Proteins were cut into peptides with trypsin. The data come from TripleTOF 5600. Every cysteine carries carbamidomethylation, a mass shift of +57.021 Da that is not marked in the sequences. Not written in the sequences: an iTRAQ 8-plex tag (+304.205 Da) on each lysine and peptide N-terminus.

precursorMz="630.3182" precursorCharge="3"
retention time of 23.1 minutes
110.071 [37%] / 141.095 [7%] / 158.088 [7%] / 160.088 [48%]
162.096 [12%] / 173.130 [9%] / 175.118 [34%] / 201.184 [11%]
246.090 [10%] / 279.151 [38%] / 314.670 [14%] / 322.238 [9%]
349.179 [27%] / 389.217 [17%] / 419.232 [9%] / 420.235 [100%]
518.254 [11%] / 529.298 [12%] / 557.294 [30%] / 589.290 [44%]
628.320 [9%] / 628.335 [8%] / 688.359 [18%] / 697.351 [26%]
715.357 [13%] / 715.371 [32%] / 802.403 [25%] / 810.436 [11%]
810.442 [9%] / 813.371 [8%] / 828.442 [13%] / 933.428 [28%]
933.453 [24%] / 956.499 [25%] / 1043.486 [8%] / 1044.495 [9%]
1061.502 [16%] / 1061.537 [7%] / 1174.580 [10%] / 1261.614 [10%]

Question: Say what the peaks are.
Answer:
imm. H 110.071
y1 175.118
MN internal 246.090
b2^2 279.151
b3^2 314.670
b4-H2O^2 349.179
y3 389.217
b1 420.235
y4 518.254
a2 529.298
b2 557.294
y5 589.290
b3 628.335
y6 688.359
b4-H2O 697.351
b4 715.371
y7 802.403
b5-H2O 810.442
b5 828.442
y8 933.453
b6 956.499
y9-H2O 1043.486
y9-H2O 13C 1044.495
y9 1061.502
y10 1174.580
y11 1261.614

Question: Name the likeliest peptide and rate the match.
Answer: DHASIQMNVAEVDR, high, 99%

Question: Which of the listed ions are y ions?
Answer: y1, y3, y4, y5, y6, y7, y8, y9, y10 and y11.

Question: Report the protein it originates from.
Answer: Small ribosomal subunit protein eS21 (Rps21, Q9CQR2), residues 28 to 41; number of other genes with the same peptide: 1.

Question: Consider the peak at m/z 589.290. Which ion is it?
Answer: The peak at m/z 589.290 belongs to y5, i.e. the last 5 residues (AEVDR), charge 1+.